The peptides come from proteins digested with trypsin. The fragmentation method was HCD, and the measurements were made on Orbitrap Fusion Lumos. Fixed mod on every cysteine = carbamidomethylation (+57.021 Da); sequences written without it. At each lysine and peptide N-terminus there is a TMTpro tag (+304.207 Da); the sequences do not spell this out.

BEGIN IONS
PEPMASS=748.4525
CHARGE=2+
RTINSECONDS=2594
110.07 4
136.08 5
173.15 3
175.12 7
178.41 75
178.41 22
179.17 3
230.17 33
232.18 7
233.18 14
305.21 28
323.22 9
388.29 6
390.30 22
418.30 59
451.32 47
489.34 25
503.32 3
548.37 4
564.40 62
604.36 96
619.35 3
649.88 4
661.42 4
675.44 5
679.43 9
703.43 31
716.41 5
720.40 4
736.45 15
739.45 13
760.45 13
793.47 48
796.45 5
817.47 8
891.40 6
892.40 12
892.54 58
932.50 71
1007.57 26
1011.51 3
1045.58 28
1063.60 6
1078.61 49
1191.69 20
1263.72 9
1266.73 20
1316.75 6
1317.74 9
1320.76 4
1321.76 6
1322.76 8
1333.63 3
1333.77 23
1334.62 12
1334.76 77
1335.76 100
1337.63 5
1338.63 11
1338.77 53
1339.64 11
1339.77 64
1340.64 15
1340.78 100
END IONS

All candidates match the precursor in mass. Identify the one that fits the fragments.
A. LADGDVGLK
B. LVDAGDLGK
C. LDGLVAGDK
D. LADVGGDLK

Pick D, LADVGGDLK.

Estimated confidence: confident, 99%
Interpreted peaks: 305.21 is whole tag, 390.30 is a1, 418.30 is b1, 451.32 is y1, 489.34 is b2, 564.40 is y2, 604.36 is b3, 661.42 is y3-H2O, 675.44 is a4, 679.43 is y3, 703.43 is b4, 736.45 is y4, 739.45 is prec-H2O²⁺, 760.45 is b5, 793.47 is y5, 817.47 is b6, 892.54 is y6, 932.50 is b7, 1007.57 is y7, 1045.58 is b8, 1078.61 is y8